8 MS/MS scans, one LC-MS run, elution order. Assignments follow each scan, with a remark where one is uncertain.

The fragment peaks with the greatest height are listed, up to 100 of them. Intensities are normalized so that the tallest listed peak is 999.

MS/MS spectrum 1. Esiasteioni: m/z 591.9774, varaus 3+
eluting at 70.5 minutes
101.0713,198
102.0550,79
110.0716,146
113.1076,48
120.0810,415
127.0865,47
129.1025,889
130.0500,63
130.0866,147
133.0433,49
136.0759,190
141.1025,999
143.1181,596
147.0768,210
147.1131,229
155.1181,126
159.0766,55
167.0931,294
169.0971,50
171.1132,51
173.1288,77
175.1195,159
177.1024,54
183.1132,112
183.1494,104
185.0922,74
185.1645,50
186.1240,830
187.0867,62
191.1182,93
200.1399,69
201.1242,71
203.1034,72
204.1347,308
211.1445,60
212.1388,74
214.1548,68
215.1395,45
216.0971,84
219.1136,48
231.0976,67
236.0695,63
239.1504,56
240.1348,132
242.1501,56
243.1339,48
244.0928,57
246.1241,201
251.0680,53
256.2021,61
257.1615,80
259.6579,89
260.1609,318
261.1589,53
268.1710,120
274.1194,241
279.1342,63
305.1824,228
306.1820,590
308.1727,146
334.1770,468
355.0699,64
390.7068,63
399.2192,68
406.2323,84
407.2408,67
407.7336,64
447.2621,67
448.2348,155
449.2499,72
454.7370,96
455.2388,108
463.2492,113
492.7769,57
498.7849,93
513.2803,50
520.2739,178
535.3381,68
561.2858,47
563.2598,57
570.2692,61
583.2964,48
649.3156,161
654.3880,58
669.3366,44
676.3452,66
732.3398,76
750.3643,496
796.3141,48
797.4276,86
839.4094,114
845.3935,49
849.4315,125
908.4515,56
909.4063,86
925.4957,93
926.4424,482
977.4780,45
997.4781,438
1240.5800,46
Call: (+57.02)-KVLHFDQVTENTTGK
Estimated confidence: 55%
Could also be: KVLH(+57.02)FDQVTENTTGK, probability 15%; none of these, probability 30%
Too few site-determining ions to place the modification firmly.
Observed mass: 1772.910 Da
Interpreted peaks for the leading candidate:
147.1131 → y1 +K
204.1347 → y2 +G
305.1824 → y3 +T
406.2323 → y4 +T
520.2739 → y5 +N
649.3156 → y6 +E
750.3643 → y7 +T
849.4315 → y8 +V
186.1240 → b1 +(+57.02)-K
535.3381 → b4 +VLH
268.1710 → b4^2+
797.4276 → b6 +FD
399.2192 → b6^2+
925.4957 → b7 +Q
463.2492 → b7^2+
129.1025 → y1-18
130.0866 → y1-17
259.6579 → b4-17^2+
390.7068 → b6-17^2+
454.7370 → b7-17^2+
101.0713 → immonium Q
102.0550 → immonium E
110.0716 → immonium H
120.0810 → immonium F
455.2388 → b7-17^2+ iso1

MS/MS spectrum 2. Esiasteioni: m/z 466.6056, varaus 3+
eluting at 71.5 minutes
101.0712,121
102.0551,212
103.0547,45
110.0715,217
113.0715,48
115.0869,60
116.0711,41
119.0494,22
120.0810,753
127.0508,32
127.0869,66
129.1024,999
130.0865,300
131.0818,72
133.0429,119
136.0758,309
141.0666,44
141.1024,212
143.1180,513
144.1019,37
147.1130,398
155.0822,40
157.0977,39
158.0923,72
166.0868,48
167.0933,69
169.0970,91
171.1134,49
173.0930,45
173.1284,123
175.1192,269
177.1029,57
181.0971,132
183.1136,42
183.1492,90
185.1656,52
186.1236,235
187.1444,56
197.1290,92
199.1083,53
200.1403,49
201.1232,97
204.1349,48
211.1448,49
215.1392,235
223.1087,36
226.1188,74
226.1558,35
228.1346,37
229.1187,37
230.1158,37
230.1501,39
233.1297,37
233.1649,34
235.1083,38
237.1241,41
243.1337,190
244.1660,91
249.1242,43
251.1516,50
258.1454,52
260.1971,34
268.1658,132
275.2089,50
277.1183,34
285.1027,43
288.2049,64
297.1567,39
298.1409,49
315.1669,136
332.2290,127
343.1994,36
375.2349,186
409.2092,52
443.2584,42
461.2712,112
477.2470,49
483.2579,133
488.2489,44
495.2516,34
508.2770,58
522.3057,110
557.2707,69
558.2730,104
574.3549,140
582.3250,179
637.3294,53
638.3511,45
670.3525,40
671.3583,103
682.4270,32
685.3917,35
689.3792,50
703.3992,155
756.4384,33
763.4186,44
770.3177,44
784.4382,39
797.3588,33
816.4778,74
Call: (+57.02)-KEPAVLELEGKK
Estimated confidence: 70%
Could also be: none of these, probability 30%
Observed mass: 1396.795 Da
Interpreted peaks:
147.1130 → y1 +K
275.2089 → y2 +K
332.2290 → y3 +G
461.2712 → y4 +E
574.3549 → y5 +L
703.3992 → y6 +E
816.4778 → y7 +L
186.1236 → b1 +(+57.02)-K
315.1669 → b2 +E
483.2579 → b4 +PA
582.3250 → b5 +V
129.1024 → y1-18
130.0865 → y1-17
443.2584 → y4-18
685.3917 → y6-18
343.1994 → y6-18^2+
297.1567 → b2-18
298.1409 → b2-17
233.1297 → b4-18^2+
268.1658 → internal-PAV
102.0551 → immonium E

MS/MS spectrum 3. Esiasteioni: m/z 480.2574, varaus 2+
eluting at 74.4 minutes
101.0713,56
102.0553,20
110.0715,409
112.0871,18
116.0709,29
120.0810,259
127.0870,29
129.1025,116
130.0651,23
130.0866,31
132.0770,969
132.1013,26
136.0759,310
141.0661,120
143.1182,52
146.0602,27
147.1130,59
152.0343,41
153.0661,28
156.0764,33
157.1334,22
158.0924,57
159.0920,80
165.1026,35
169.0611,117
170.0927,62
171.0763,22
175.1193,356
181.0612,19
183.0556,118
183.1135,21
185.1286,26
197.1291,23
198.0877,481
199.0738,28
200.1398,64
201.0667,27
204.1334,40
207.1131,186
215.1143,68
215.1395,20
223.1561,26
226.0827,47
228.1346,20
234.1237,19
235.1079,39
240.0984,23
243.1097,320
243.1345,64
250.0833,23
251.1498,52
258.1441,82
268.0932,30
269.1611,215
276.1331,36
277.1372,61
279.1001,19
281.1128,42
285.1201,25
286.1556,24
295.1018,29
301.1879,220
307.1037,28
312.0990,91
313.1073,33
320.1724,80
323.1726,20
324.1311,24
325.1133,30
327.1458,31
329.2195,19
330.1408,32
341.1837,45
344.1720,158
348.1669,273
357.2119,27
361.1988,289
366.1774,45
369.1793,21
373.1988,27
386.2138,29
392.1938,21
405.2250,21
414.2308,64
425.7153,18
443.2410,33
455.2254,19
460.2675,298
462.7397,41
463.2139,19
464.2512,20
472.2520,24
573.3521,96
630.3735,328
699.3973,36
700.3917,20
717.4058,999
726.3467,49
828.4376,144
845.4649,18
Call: (+57.02)-GQSGLVWR
Estimated confidence: 85%
Could also be: none of these, probability 15%
Precursor error: +1.9 ppm; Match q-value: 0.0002; Protein's organism: Homo sapiens; Observed mass: 958.500 Da
Interpreted peaks:
175.1193 → y1 +R
361.1988 → y2 +W
460.2675 → y3 +V
573.3521 → y4 +L
630.3735 → y5 +G
717.4058 → y6 +S
845.4649 → y7 +Q
243.1097 → b2 +(+57.02)-GQ
330.1408 → b3 +S
158.0924 → y1-17
344.1720 → y2-17
443.2410 → y3-17
699.3973 → y6-18
828.4376 → y7-17
414.2308 → y7-18^2+
226.0827 → b2-17
215.1143 → a2
258.1441 → internal-SGL
357.2119 → internal-SGLV
101.0713 → immonium Q
112.0871 → immonium R-17
159.0920 → immonium W

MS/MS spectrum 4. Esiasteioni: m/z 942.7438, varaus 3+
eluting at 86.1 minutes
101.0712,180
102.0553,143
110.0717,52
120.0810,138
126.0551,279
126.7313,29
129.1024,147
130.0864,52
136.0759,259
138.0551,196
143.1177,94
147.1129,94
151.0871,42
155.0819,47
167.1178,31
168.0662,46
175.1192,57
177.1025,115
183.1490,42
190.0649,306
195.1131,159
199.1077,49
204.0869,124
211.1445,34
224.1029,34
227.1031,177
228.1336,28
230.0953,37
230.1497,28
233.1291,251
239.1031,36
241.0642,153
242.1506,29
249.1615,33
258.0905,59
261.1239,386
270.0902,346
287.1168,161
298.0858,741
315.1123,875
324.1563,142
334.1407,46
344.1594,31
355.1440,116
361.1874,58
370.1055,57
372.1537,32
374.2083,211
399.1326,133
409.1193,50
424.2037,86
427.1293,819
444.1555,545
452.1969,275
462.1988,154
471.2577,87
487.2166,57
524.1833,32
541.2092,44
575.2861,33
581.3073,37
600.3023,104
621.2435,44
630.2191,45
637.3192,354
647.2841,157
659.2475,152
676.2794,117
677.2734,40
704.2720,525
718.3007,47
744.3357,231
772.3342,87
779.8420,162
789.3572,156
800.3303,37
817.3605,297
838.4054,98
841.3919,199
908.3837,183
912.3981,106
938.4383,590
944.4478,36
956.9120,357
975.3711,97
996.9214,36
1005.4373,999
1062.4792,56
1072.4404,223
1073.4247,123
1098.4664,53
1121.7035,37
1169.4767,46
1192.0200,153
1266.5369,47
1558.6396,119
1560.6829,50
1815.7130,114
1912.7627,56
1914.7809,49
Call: (+57.02)-C(+57.02)PEPYLPPPC(+57.02)PPEHC(+57.02)PPPPC(+57.02)QDK
Estimated confidence: 35%
Could also be: C(+57.02)PE(+57.02)PYLPPPC(+57.02)PPEHC(+57.02)PPPPC(+57.02)QDK, probability 25%; none of these, probability 40%
Too few site-determining ions to place the modification firmly.
Observed mass: 2825.210 Da
Interpreted peaks for the leading candidate:
147.1129 → y1 +K
647.2841 → y5
744.3357 → y6 +P
841.3919 → y7 +P
938.4383 → y8 +P
1098.4664 → y9 +C(+57.02)
779.8420 → y13^2+
908.3837 → y15^2+ +PC(+57.02)
956.9120 → y16^2+ +P
1005.4373 → y17^2+ +P
315.1123 → b2 +(+57.02)-C(+57.02)P
444.1555 → b3 +E
541.2092 → b4 +P
704.2720 → b5 +Y
817.3605 → b6 +L
129.1024 → y1-18
130.0864 → y1-17
996.9214 → y17-17^2+
190.0649 → a1
287.1168 → a2
676.2794 → a5
789.3572 → a6
167.1178 → internal-PP-28
183.1490 → internal-LP-28
195.1131 → internal-PP
199.1077 → internal-PE-28
211.1445 → internal-LP
227.1031 → internal-PE
230.0953 → internal-PC(+57.02)-28
233.1291 → internal-PY-28
258.0905 → internal-PC(+57.02)
261.1239 → internal-PY
324.1563 → internal-PEP
355.1440 → internal-PPC(+57.02)
374.2083 → internal-PYL
452.1969 → internal-PPPC(+57.02)
471.2577 → internal-PYLP
487.2166 → internal-PEPY
600.3023 → internal-PEPYL
621.2435 → internal-PPEHC(+57.02)
718.3007 → internal-PC(+57.02)PPEH
101.0712 → immonium Q
102.0553 → immonium E
110.0717 → immonium H
136.0759 → immonium Y

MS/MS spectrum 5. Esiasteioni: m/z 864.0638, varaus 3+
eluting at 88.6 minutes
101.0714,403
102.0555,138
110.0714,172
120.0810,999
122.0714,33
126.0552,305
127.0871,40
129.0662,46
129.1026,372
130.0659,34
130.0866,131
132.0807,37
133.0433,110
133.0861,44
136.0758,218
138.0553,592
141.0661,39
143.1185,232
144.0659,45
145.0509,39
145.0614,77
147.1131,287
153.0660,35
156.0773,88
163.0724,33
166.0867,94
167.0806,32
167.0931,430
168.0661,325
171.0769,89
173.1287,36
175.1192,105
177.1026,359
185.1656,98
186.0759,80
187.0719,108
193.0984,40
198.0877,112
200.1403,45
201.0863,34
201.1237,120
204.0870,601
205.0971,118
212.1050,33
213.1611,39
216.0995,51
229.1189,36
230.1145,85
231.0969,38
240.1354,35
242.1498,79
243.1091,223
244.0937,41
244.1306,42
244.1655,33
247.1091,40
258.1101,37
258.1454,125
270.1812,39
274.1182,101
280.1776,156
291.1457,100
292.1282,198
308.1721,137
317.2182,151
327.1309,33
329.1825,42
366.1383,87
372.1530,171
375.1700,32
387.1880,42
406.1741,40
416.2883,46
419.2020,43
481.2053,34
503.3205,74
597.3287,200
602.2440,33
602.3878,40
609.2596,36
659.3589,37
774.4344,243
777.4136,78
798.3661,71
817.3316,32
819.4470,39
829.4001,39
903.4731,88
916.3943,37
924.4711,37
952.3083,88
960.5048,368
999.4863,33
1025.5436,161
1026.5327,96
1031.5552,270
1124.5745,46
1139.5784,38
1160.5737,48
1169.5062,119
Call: (+57.02)-ANEPTHFTVDC(+57.02)TEAGEGDVSVGIK
Estimated confidence: 85%
Could also be: none of these, probability 15%
Precursor error: +1.6 ppm; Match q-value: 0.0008; Protein's organism: Homo sapiens; Observed mass: 2589.170 Da
Interpreted peaks:
147.1131 → y1 +K
317.2182 → y3 +GI
416.2883 → y4 +V
503.3205 → y5 +S
602.3878 → y6 +V
774.4344 → y8 +GD
903.4731 → y9 +E
960.5048 → y10 +G
1031.5552 → y11 +A
1160.5737 → y12 +E
129.0662 → b1 +(+57.02)-A
243.1091 → b2 +N
372.1530 → b3 +E
1169.5062 → b10
129.1026 → y1-18
130.0866 → y1-17
101.0714 → a1
244.0937 → internal-GEG
244.1306 → internal-SVG
258.1101 → internal-EAG
270.1812 → internal-VGI
102.0555 → immonium E
110.0714 → immonium H
120.0810 → immonium F
133.0433 → immonium C(cam)

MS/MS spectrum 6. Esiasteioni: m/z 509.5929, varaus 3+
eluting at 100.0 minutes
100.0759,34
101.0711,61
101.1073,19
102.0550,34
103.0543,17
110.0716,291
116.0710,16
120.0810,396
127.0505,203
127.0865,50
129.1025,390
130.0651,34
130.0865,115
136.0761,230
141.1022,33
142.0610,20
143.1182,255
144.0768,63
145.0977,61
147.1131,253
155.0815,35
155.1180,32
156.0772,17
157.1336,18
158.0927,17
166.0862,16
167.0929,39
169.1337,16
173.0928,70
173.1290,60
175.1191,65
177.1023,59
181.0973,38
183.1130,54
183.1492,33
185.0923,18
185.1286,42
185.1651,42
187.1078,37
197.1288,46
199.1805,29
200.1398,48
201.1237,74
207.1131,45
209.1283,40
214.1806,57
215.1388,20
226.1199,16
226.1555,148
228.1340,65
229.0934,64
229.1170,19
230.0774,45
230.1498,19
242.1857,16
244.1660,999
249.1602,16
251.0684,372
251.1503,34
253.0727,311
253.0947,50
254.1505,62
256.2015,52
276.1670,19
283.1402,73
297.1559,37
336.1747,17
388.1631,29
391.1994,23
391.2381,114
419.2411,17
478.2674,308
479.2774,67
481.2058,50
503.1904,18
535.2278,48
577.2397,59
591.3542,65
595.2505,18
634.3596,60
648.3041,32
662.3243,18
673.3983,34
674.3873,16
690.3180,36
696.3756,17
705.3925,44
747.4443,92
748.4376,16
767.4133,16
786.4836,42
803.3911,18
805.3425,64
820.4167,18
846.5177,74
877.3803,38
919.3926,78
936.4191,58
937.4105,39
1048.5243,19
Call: (+57.02)-NGIHDLDNISFPK
Estimated confidence: 65%
Could also be: none of these, probability 35%
Observed mass: 1525.757 Da
Interpreted peaks:
147.1131 → y1 +K
244.1660 → y2 +P
391.2381 → y3 +F
478.2674 → y4 +S
591.3542 → y5 +I
705.3925 → y6 +N
820.4167 → y7 +D
1048.5243 → y9 +DL
229.0934 → b2 +(+57.02)-NG
936.4191 → b8
129.1025 → y1-18
130.0865 → y1-17
226.1555 → y2-18
803.3911 → y7-17
577.2397 → b5-17
690.3180 → b6-17
805.3425 → b7-17
919.3926 → b8-17
144.0768 → a1
481.2058 → internal-HDLD
101.1073 → immonium K
110.0716 → immonium H
120.0810 → immonium F

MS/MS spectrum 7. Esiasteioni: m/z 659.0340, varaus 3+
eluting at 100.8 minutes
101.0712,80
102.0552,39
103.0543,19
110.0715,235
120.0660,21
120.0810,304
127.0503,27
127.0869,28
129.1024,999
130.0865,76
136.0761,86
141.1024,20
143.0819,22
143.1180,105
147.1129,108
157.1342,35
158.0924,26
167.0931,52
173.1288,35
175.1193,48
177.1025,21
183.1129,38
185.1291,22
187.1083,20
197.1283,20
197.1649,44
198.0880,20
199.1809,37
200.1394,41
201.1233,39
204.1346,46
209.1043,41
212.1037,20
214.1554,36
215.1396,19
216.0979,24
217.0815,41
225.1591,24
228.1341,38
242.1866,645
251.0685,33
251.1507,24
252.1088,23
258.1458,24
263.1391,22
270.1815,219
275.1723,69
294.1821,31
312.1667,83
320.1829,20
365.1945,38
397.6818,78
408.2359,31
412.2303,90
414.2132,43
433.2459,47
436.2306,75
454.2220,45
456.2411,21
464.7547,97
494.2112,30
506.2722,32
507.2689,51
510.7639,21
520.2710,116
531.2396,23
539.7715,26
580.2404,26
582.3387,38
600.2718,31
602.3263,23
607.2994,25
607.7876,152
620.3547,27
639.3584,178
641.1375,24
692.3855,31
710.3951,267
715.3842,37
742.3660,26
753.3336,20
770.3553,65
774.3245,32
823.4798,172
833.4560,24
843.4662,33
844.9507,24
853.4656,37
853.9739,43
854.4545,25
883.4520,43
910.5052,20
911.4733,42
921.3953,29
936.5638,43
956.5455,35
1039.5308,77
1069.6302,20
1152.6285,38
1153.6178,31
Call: (+57.02)-VLYLHNNQLLAGGLHAGK
Estimated confidence: 75%
Could also be: none of these, probability 25%
Observed mass: 1974.080 Da
Interpreted peaks:
147.1129 → y1 +K
204.1346 → y2 +G
275.1723 → y3 +A
412.2303 → y4 +H
582.3387 → y6 +GL
639.3584 → y7 +G
320.1829 → y7^2+
710.3951 → y8 +A
823.4798 → y9 +L
936.5638 → y10 +L
715.3842 → y14^2+
853.4656 → y16^2+ +YL
270.1815 → b2 +(+57.02)-VL
433.2459 → b3 +Y
911.4733 → b7
456.2411 → b7^2+
1039.5308 → b8 +Q
520.2710 → b8^2+
1152.6285 → b9 +L
130.0865 → y1-17
187.1083 → y2-17
258.1458 → y3-17
844.9507 → y16-17^2+
129.1024 → a1
242.1866 → a2
157.1342 → internal-LA-28
185.1291 → internal-LA
209.1043 → internal-HA
228.1341 → internal-GGL
251.1507 → internal-LH
252.1088 → internal-HN
365.1945 → internal-LHN
414.2132 → internal-YLH
494.2112 → internal-HNNQ
101.0712 → immonium Q
110.0715 → immonium H
136.0761 → immonium Y
853.9739 → y16^2+ iso1

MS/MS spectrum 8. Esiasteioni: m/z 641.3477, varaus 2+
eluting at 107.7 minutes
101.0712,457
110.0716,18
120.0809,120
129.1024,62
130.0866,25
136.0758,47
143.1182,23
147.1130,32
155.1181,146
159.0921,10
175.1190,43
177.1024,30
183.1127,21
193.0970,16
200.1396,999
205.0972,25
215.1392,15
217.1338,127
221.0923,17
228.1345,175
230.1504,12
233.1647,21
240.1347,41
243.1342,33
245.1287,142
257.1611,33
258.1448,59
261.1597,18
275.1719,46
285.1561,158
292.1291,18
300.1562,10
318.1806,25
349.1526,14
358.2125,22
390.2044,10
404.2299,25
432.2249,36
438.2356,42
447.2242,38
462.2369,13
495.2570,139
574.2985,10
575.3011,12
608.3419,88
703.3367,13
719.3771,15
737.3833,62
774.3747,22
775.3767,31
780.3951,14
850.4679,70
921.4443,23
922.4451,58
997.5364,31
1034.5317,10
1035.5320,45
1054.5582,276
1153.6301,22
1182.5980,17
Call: (+57.02)-AVGFLEIGYQK
Estimated confidence: 90%
Could also be: none in contention
Precursor error: +3.4 ppm; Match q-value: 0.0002; Protein's organism: Homo sapiens; Observed mass: 1280.681 Da
Interpreted peaks:
147.1130 → y1 +K
275.1719 → y2 +Q
438.2356 → y3 +Y
495.2570 → y4 +G
608.3419 → y5 +I
737.3833 → y6 +E
850.4679 → y7 +L
997.5364 → y8 +F
1054.5582 → y9 +G
1153.6301 → y10 +V
228.1345 → b2 +(+57.02)-AV
285.1561 → b3 +G
432.2249 → b4 +F
129.1024 → y1-18
130.0866 → y1-17
258.1448 → y2-17
719.3771 → y6-18
101.0712 → a1
200.1396 → a2
257.1611 → a3
404.2299 → a4
177.1024 → internal-GF-28
193.0970 → internal-GY-28
205.0972 → internal-GF
215.1392 → internal-LE-28
221.0923 → internal-GY
233.1647 → internal-FL-28
243.1342 → internal-LE
261.1597 → internal-FL
292.1291 → internal-YQ
300.1562 → internal-EIG
318.1806 → internal-GFL
349.1526 → internal-GYQ
390.2044 → internal-FLE
447.2242 → internal-GFLE
462.2369 → internal-IGYQ
120.0809 → immonium F
136.0758 → immonium Y

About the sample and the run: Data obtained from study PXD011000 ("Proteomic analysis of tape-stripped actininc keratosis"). Species: Homo sapiens. Sample conditions: material: skin stratum corneum (tape strip); clinical group: actinic keratosis lesion. Digestion: trypsin. The peptide ions were fragmented by HCD; the mass spectrometer was Q Exactive.